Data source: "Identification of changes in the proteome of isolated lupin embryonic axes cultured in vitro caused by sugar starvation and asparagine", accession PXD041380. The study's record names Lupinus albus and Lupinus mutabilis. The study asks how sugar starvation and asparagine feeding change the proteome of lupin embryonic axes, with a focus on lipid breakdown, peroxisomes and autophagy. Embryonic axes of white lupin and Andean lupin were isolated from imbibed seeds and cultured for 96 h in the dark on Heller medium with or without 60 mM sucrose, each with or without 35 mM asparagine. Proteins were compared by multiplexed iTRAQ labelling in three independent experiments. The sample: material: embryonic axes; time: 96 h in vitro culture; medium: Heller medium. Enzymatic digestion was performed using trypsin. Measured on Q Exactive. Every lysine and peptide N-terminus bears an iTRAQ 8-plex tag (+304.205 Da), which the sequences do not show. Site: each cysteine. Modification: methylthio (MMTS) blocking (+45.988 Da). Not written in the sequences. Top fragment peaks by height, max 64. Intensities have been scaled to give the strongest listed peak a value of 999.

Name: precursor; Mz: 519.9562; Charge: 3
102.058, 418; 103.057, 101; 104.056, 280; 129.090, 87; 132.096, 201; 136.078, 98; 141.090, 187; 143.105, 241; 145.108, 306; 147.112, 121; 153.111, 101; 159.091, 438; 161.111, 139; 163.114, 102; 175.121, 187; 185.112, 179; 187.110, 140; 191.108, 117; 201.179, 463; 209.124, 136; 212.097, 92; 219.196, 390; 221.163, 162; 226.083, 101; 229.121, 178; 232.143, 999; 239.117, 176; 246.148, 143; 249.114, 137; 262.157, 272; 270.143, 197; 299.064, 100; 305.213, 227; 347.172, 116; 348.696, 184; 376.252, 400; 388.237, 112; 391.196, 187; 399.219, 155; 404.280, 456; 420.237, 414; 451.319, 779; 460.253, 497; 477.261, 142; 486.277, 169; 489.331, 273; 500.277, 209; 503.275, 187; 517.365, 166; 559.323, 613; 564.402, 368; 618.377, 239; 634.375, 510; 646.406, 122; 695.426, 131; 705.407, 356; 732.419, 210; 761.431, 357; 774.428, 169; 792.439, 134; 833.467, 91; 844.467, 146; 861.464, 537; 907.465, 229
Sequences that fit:
1) VLEDTHVIDGR - confident
Calculated monoisotopic mass: 1556.8465 Da
Precursor mass error: +0.2 ppm
Matched intensity: 28%
Bond coverage: 10 of 10
Measured neutral mass: 1556.847 Da
Peak labels: 232.143 is y2; 559.323 is y5; 460.253 is y4; 404.280 is b1; 761.431 is b4; 305.213 is cleaved tag; 500.277 is b6^2; 175.121 is y1; 348.696 is y6^2; 517.365 is b2; 399.219 is y7^2; 844.467 is b5-H2O; 646.406 is b3; 347.172 is y3